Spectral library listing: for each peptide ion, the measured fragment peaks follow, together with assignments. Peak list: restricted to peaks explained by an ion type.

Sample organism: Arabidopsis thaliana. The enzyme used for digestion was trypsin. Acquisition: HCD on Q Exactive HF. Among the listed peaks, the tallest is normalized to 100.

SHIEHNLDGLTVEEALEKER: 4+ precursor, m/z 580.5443
(102.056, 54) (imm E)
(110.072, 70) (imm H)
(175.120, 47) (y1)
(225.099, 88) (b2)
(304.164, 17) (y2)
(337.697, 13) (y5^2)
(359.668, 100) (b6^2)
(373.214, 13) (y6^2)
(387.190, 14) (int EKE)
(416.209, 19) (b7^2)
(432.258, 20) (y3)
(437.734, 15) (y7^2)
(494.234, 15) (int IEHN)
(502.232, 24) (b9^2)
(551.793, 17) (y9^2)
(561.299, 72) (y4)
(576.293, 24) (parent-17^4)
(600.293, 26) (b11-18^2)
(602.312, 49) (y10^2)
(609.295, 17) (b11^2)
(674.383, 26) (y5)
(687.369, 52) (y12^2)
(744.880, 22) (y13^2)
(745.415, 59) (y6)
(874.460, 26) (y7)
(1003.499, 66) (y8)
Reliability: confident

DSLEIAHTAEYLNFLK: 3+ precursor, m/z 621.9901
(102.055, 8) (imm E)
(110.072, 40) (imm H)
(120.081, 100) (imm F)
(129.102, 29) (y1-18)
(130.086, 20) (y1-17)
(136.076, 38) (imm Y)
(147.113, 39) (y1)
(157.133, 22) (int IA-28)
(173.128, 24) (int SL-28)
(175.071, 79) (a2)
(185.056, 6) (b2-18)
(185.128, 24) (int IA)
(201.124, 10) (int SL)
(203.066, 44) (b2)
(209.103, 23) (int AH)
(215.139, 25) (int LE-28)
(228.135, 6) (int LN)
(243.134, 33) (int LE)
(260.197, 19) (y2)
(288.159, 45) (a3)
(298.139, 62) (b3-18)
(310.150, 5) (int AHT)
(316.151, 8) (b3)
(322.186, 9) (int IAH)
(407.265, 8) (y3)
(423.234, 7) (int IAHT)
(445.194, 5) (b4)
(521.308, 22) (y4)
(609.317, 9) (y10-18^2)
(618.323, 16) (y10^2)
(634.395, 10) (y5)
(644.838, 6) (y11-18^2)
(653.844, 6) (y11^2)
(710.383, 17) (y12^2)
(765.903, 10) (y13-18^2)
(774.900, 21) (y13^2)
(797.452, 6) (y6)
(831.446, 18) (y14^2)
(926.497, 10) (y7)
(997.534, 23) (y8)
(1098.582, 35) (y9)
Reliability: confident